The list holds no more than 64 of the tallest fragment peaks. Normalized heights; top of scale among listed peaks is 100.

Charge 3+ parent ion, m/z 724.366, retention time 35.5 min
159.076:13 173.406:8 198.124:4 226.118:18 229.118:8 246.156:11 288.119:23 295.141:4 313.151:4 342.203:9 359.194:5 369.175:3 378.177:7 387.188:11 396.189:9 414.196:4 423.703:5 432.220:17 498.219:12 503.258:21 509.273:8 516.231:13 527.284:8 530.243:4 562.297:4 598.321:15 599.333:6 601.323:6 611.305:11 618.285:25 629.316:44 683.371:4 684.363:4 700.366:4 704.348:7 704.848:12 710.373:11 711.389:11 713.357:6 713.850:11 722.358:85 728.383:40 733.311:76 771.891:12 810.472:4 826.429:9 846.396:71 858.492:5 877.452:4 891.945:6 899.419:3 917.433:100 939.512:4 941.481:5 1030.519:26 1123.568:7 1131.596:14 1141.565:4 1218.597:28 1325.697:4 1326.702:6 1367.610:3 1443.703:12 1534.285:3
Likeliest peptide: SAEVELVPQSTLAIDDAGEAR (prob. 0.99)
Formula: C91H151N25O36; Calculated mass: 2170.0754 Da; Bonds covered: 15 of 20; Taxon: Ferrimicrobium acidiphilum; Stretches of unproven order: S1-A2, P8-Q9, S10-T11, G18-E19, A20-R21
Peaks accounted for: [(917.43, "y9"), (722.36, "y14++"), (733.31, "y7"), (846.40, "y8"), (629.32, "b6"), (728.38, "b7"), (1218.60, "y12"), (1030.52, "y10"), (618.29, "y6"), (288.12, "b3"), (503.26, "y5"), (226.12, "internal PQ"), (432.22, "y4"), (598.32, "internal PQSTLA"), (516.23, "b5"), (159.08, "b2"), (771.89, "y15++"), (1443.70, "y14"), (498.22, "b5-H2O"), (710.37, "b7-H2O"), (387.19, "b4"), (713.85, "y14-NH3++"), (611.31, "b6-H2O"), (246.16, "y2"), (342.20, "internal VEL"), (527.28, "internal PQSTL"), (229.12, "internal EV"), (1123.57, "b11-H2O"), (713.36, "y14-H2O++"), (1326.70, "b13 isotope"), (601.32, "a6"), (359.19, "a4"), (423.70, "y8++"), (198.12, "internal PQ-CO"), (1141.57, "b11"), (295.14, "internal PQS-H2O"), (414.20, "internal PQST"), (313.15, "internal PQS"), (1325.70, "b13"), (899.42, "y9-H2O"), (369.18, "b4-H2O")]

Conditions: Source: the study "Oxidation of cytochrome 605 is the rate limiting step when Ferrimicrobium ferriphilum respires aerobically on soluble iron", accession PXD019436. The sample originates from Ferrimicrobium acidiphilum DSM 19497. The peptides come from proteins digested with trypsin. Tandem mass spectra were obtained on Orbitrap Fusion by means of HCD fragmentation.